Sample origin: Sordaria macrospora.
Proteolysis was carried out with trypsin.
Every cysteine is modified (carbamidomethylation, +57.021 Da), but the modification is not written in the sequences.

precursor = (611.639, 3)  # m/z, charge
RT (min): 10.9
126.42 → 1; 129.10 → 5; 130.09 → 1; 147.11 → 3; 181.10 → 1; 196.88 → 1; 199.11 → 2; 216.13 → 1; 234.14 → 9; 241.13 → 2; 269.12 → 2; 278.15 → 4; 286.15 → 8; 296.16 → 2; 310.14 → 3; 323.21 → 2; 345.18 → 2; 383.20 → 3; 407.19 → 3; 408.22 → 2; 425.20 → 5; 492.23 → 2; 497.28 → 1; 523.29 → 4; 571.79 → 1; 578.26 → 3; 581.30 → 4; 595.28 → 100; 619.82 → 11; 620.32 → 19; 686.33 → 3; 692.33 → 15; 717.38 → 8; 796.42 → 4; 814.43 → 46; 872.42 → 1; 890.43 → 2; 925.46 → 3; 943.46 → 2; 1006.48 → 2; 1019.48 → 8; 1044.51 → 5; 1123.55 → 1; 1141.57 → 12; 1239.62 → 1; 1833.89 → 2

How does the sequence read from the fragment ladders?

At charge 3+, a precursor m/z of 611.639 gives a neutral mass of 1831.895 Da.

With water plus a proton (19.018) as the starting point, the y ladder from the C-terminus reads:
y1 147.11: +128.09 = K
y2 234.14: +87.03 = S
y4 492.23: +258.09 = a gap consistent with E + E
y6 717.38: +225.15 = a gap that may be K + P (this step gives no order)
y7 814.43: +97.05 = P
y9 1044.51: +230.08 = a gap that may be E + T (this step gives no order)
y10 1141.57: +97.06 = P
From the final y ion to the full peptide (MH+): 691.33 = residues not identified by this step

b series, N-terminal residue first, counted from a proton (1.007):
b2 286.15: +285.14 = a gap that may be E + R, or V + W (this step gives no order)
b3 383.20: +97.05 = P
b5 595.28: +212.08 = a gap that may be D + P (this step gives no order)
b6 692.33: +97.05 = P
b8 890.43: +198.10 = a gap that may be P + T (this step gives no order)
b9 1019.48: +129.05 = E

The complement of y 1044.51 lies 101.03 from b 890.43: T

Partial sequence: [gap 285.14]P[gap 212.08]PPTEP[gap 225.15][gap 258.09]SK.

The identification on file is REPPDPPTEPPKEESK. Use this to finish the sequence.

Gap 285.14 -> RE (285.144)
Gap 212.08 -> PD (212.080)
Gap 225.15 -> PK (225.148)
Gap 258.09 -> EE (258.085)
Its calculated mass is 1831.895 Da, and the precursor gives 1831.895.

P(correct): 99%
Interpreted peaks: 147.11 [y1] | 234.14 [y2] | 492.23 [y4] | 717.38 [y6] | 814.43 [y7] | 1044.51 [y9] | 1141.57 [y10] | 619.82 [y11^2] | 286.15 [b2] | 383.20 [b3] | 595.28 [b5] | 692.33 [b6] | 890.43 [b8] | 1019.48 [b9] | 129.10 [y1-H2O] | 130.09 [y1-NH3] | 216.13 [y2-H2O] | 345.18 [y3-H2O] | 796.42 [y7-H2O] | 925.46 [y8-H2O] | 269.12 [b2-NH3] | 578.26 [b5-NH3] | 872.42 [b8-H2O] | 181.10 [int. PT-H2O] | 199.11 [int. PT] | 278.15 [int. PPT-H2O] | 296.16 [int. PPT] | 310.14 [int. PPD] | 323.21 [int. PPK] | 407.19 [int. PPDP] | 425.20 [int. PPTE]